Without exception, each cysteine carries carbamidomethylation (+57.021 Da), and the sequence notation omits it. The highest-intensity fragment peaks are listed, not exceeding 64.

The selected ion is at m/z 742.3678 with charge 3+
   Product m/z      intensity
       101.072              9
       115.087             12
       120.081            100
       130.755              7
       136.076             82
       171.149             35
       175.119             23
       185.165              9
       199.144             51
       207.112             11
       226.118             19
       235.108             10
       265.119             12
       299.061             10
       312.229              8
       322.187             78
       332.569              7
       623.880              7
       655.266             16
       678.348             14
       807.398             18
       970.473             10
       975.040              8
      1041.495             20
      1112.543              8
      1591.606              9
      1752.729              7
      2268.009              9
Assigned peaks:
  175.119 y1 +R
  322.187 y2 +F
  678.348 y5 +QLD
  807.398 y6 +E
  970.473 y7 +Y
  1041.495 y8 +A
  1112.543 y9 +A
  199.144 b2 +VV
  312.229 b3 +I
  171.149 a2
  207.112 internal AY-CO
  226.118 internal PQ
  235.108 internal AY
  655.266 internal PQEGQD
  101.072 Q immonium
  120.081 F immonium
  136.076 Y immonium
First choice: VVIPQEGQDFAAYEQLDFR
Conf.: almost certain
Elemental formula: C101H149N25O32
Precursor error: +0.7 ppm
Intensity explained: 84%
Cleavages seen: 9 of 18
From protein: 7-carboxy-7-deazaguanine synthase (queE, Q0KAE5)
Taxon: Cupriavidus necator
Residues the ladder does not order: P4-F10, Q15-D17

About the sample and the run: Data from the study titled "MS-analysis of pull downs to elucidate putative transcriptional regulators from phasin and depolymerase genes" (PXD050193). Organism of origin: Cupriavidus necator H16. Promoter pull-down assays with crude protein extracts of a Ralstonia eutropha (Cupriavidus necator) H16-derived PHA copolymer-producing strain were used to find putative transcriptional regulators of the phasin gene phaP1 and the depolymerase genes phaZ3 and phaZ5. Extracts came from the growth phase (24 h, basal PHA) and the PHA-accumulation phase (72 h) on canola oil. Conditions of this sample: strain: Re2058/pCB113 (derived from H16); material: promoter pull-down eluate from crude protein extract; medium: mineral salts medium with canola oil and urea; treatment: promoter DNA pull-down. The proteins were cleaved with trypsin. MS/MS acquired on Q Exactive HF. Charge deconvolution was applied to those fragments whose charge was readable.